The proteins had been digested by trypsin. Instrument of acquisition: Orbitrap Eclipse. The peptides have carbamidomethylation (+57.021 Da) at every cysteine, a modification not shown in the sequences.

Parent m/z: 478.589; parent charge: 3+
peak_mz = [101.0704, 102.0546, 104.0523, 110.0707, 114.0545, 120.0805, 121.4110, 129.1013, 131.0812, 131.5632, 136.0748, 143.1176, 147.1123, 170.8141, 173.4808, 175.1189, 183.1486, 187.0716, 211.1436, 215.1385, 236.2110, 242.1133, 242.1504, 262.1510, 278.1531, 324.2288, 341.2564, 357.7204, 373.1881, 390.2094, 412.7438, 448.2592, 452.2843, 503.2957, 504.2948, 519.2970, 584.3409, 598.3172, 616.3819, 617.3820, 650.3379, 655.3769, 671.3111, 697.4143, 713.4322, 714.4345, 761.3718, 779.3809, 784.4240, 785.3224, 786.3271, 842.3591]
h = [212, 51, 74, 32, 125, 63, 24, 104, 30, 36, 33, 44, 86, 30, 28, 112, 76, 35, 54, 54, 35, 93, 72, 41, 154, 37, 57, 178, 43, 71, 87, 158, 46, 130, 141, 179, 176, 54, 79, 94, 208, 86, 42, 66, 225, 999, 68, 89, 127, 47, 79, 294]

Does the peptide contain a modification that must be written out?
No, none.

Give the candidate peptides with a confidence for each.
  KLVQDAEMAGIMK (0.99)

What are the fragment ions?
ion	m/z
imm. Q	101.07
imm. E	102.05
imm. M	104.05
y1-H2O	129.10
y1	147.11
AGI internal	242.15
y2	278.15
b3-NH3	324.23
b3	341.26
MAGI internal	373.19
y4	448.26
b4-NH3	452.28
y5	519.30
b5	584.34
y6	650.34
b6	655.38
y7-H2O	761.37
y7	779.38
b7	784.42

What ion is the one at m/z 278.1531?
m/z 278.1531 is due to y2, that is, the last 2 residues (MK), charge 1+.

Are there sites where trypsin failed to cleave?
Missed after K1; count 1.